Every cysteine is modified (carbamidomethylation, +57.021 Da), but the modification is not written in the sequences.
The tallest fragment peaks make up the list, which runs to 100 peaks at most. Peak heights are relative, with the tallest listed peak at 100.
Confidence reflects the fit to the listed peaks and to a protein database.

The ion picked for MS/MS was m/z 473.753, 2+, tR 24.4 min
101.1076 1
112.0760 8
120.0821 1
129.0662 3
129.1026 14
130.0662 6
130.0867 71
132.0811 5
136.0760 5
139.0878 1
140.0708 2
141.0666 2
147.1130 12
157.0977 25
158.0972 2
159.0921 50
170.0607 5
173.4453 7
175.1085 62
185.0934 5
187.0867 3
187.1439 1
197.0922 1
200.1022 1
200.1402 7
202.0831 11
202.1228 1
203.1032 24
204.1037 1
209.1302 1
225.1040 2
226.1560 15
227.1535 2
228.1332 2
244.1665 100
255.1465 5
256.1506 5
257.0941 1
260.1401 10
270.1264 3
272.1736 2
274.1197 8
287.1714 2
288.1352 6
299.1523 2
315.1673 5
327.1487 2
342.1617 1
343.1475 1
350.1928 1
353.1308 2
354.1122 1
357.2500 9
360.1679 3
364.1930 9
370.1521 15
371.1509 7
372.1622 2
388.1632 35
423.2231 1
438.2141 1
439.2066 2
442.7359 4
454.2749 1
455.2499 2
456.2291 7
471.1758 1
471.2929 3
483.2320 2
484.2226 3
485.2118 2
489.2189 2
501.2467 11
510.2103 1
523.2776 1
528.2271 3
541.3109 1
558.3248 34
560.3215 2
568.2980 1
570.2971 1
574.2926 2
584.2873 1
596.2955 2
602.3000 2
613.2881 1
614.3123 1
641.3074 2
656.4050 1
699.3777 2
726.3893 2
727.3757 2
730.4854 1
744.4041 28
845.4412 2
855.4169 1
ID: TTWSNIPK
Confidence: 0.99
Not ruled out: none
PTMs: none
Molecular formula: C43H67N11O13
Theoretical neutral mass: 945.4920 Da
Intensity explained: 75%
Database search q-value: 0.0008
From protein: Aminotransferase (HMPREF0397_0747, D5RC12)
Location: 294-301
Taxon: Fusobacterium nucleatum
Measured neutral mass: 945.491 Da
Peaks accounted for: 244.1665 = y2; 130.0867 = y1-NH3; 175.1085 = a2; 159.0921 = immonium W; 388.1632 = internal WSN; 558.3248 = y5; 744.4041 = y6; 203.1032 = b2; 370.1521 = internal WSN-H2O; 226.1560 = y2-H2O; 129.1026 = y1-H2O; 147.1130 = y1; 501.2467 = internal WSNI; 202.0831 = internal SN; 260.1401 = internal TW-CO; 364.1930 = y6-NH3 2+; 357.2500 = y3; 274.1197 = internal WS; 200.1402 = internal NI-CO; 288.1352 = internal TW; 185.0934 = b2-H2O; 315.1673 = internal SNI; 471.2929 = y4; 270.1264 = internal TW-H2O; 727.3757 = y6-NH3; 228.1332 = internal NI; 726.3893 = y6-H2O; 101.1076 = immonium K

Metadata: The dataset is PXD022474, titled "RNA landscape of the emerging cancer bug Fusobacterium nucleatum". The sample originates from Fusobacterium nucleatum subsp. nucleatum ATCC 23726. Proteins alkylated, acetone precipitated and trypsin digested; peptides desalted and analysed by nano LC-MS/MS on an Orbitrap Fusion with PicoView ion source. Sample conditions: strain: ATCC 23726. Protease for the digest: trypsin. Instrument: Orbitrap Fusion (fragmentation by HCD).